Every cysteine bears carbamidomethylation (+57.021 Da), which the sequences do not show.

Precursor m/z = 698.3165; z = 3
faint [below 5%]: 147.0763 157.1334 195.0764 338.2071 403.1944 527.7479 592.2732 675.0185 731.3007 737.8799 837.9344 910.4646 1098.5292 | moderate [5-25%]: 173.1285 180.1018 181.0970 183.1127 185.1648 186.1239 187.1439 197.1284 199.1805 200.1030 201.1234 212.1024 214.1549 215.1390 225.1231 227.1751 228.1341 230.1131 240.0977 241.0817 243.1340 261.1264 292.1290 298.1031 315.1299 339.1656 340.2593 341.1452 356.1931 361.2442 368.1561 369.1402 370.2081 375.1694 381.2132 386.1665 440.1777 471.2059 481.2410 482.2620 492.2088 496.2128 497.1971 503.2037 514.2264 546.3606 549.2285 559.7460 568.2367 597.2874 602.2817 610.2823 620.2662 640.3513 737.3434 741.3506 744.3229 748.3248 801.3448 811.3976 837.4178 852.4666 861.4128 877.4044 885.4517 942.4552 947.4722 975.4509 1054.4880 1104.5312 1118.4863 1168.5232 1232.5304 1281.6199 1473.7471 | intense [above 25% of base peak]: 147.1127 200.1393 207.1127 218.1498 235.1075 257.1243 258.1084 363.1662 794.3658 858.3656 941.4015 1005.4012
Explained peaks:
207.1127: a2
858.3656: y8
794.3658: y8-CH4SO
1005.4012: y9
941.4015: y9-CH4SO
235.1075: b2
218.1498: y2
258.1084: int. QE
363.1662: b3
257.1243: int. GAQ
200.1393: y2-H2O
147.1127: y1
228.1341: int. IN
482.2620: y4
386.1665: int. QEGA
748.3248: b7
1232.5304: y11
381.2132: y3
292.1290: int. YQ
620.2662: b6
1168.5232: y11-CH4SO
1054.4880: y10-CH4SO
200.1030: int. AQ
1118.4863: y10
801.3448: y7
201.1234: y2-NH3
492.2088: b4
503.2037: y9++
597.2874: y5
240.0977: int. QE-H2O
861.4128: b8
375.1694: int. NLM[+15.9949]
471.2059: y9-CH4SO++
230.1131: int. QE-CO
356.1931: int. QIN
315.1299: int. QEG
559.7460: y10++
549.2285: b5
975.4509: b9
261.1264: int. LM[+15.9949]
737.3434: y13++
744.3229: y6
1281.6199: y12-CH4SO
370.2081: int. GAQI
731.3007: b7-NH3
592.2732: a6
527.7479: y10-CH4SO++
Best match: AYQEGAQINLM[+15.9949]GGM[+15.9949]DTYAK (prob. 99%)
PTMs: oxidation on M11 and oxidation on M14; Monoisotopic mass: 2091.9241 Da; Intensity explained: 66%; Bond coverage: 17 of 18; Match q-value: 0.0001; Neutral mass: 2091.928 Da

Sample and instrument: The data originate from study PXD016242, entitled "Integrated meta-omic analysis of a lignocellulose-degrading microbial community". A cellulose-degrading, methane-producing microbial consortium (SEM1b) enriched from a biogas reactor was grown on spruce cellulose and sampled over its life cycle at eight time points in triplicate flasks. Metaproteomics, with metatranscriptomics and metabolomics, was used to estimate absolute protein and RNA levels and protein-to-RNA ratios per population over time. Recorded for this sample: organism: SEM1b microbial consortium (Ruminiclostridium thermocellum, Coprothermobacter proteolyticus, Methanothermobacter thermautotrophicus and others); material: cells from culture; medium: spruce cellulose medium; time: 23 h. Digest: trypsin. The peptide ions were fragmented by HCD; the mass spectrometer was Q Exactive.